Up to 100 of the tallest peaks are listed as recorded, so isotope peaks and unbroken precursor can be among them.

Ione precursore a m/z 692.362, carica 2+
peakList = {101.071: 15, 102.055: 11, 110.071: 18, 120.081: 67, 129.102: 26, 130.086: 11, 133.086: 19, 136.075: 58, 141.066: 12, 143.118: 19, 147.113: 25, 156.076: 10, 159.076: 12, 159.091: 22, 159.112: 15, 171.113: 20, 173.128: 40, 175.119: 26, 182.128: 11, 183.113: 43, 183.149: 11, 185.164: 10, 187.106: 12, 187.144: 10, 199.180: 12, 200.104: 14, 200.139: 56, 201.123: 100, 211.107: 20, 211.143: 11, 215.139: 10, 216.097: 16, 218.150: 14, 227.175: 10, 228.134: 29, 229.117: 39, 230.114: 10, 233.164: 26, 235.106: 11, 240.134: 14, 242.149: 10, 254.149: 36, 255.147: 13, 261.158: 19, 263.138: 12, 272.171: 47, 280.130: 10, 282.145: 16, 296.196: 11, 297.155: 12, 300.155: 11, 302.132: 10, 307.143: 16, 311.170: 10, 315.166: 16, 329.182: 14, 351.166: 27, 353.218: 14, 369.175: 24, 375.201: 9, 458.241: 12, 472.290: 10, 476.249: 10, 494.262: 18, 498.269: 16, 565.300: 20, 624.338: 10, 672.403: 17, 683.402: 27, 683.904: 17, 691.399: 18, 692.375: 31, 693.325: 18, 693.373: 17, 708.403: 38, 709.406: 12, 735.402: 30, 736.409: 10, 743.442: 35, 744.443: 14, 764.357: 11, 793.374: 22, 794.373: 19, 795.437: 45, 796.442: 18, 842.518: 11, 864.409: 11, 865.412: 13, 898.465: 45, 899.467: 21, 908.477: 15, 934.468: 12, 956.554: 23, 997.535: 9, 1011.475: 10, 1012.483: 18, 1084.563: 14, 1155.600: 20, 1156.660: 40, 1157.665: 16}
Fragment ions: a1+ 102.06, imm F 120.08, y1-H2O+ 129.10, y1-NH3+ 130.09, imm Y 136.08, y1+ 147.11, y2-H2O+ 200.14, a2+ 201.12, b2-H2O+ 211.11, y2+ 218.15, b2+ 229.12, internal GIA 242.15, b3-H2O+ 282.15, b3+ 300.16, y3-H2O+ 329.18, b4-H2O+ 369.18, y4-H2O+ 476.25, y4+ 494.26, y5+ 565.30, y7+ 735.40, y7+ isotope 736.41, y8+ 898.47, y8+ isotope 899.47, y9+ 997.54, y10+ 1084.56, y11+ 1155.60
First choice: EVASVYGIAFEAK 99%
Mods: none | Chemical formula: C64H98N14O20 | Theoretical neutral mass: 1382.7082 Da | Intensity explained: 35% | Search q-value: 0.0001 | Observed mass: 1382.709 Da

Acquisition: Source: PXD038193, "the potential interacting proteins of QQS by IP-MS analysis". The sample under study is from Arabidopsis thaliana. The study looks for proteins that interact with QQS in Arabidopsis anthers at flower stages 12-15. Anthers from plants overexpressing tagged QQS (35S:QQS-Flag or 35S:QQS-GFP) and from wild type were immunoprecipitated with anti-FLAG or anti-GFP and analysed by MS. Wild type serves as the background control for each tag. The sample: material: anthers; time: flower stage 12-15; genotype: wild type; extract: anti-FLAG immunoprecipitation. Proteins were proteolysed with trypsin. Tandem mass spectra were obtained on LTQ by means of HCD fragmentation.